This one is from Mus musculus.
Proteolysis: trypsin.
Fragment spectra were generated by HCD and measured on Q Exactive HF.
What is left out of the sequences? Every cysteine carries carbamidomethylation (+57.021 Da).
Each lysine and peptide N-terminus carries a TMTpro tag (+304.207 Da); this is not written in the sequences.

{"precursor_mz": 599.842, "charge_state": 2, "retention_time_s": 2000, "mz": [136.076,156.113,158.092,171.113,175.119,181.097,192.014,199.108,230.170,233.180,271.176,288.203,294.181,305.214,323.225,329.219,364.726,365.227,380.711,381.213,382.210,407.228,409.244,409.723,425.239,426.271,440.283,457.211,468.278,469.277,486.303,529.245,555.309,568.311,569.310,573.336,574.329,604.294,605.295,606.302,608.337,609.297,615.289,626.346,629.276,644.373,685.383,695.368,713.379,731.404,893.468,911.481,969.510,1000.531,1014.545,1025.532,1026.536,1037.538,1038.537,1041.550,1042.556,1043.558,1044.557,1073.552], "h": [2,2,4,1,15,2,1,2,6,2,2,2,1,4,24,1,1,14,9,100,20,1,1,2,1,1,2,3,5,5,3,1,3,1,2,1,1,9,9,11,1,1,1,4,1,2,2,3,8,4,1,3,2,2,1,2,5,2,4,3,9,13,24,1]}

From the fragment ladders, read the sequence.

Neutral mass 1197.669 Da (precursor m/z 599.842, 2+).

Reading from the C-terminal end, the y series starts at water plus a proton (19.018):
y1 175.119: +156.101 = R
y2 288.203: +113.084 = L/I
y4 486.303: +198.100 = a gap that fits P + T (order open)
y5 573.336: +87.033 = S
y6 644.373: +71.037 = A
y7 731.404: +87.031 = S
Gap between the last y ion and the whole peptide (MH+): 467.27 = Y with the terminal +304.21

b series | from N-terminus | start H+ (1.007):
b1 468.278: +467.271 = Y with the terminal +304.21
b2 555.309: +87.031 = S
b3 626.346: +71.037 = A
b4 713.379: +87.033 = S
b6 911.481: +198.102 = a gap that fits P + T (order open)
From the last b ion up to MH+ less water: 269.19 = a gap that fits L/I + R (order open)

These steps get as far as YSAS(198.102 Da)LR, leaving the gaps open. Read L as L or I.

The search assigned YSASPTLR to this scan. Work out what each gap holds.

The gap of 198.102 is PT, calculated 198.100.
The peptide's calculated mass is 1197.668 Da.

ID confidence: 0.99
Ion assignments: 136.076 = immonium Y; 158.092 = y1-NH3; 175.119 = y1; 271.176 = y2-NH3; 288.203 = y2; 305.214 = tag ion; 440.283 = a1; 468.278 = b1; 469.277 = y4-NH3; 486.303 = y4; 555.309 = b2; 573.336 = y5; 608.337 = b3-H2O; 626.346 = b3; 644.373 = y6; 685.383 = a4; 695.368 = b4-H2O; 713.379 = b4; 731.404 = y7; 893.468 = b6-H2O; 911.481 = b6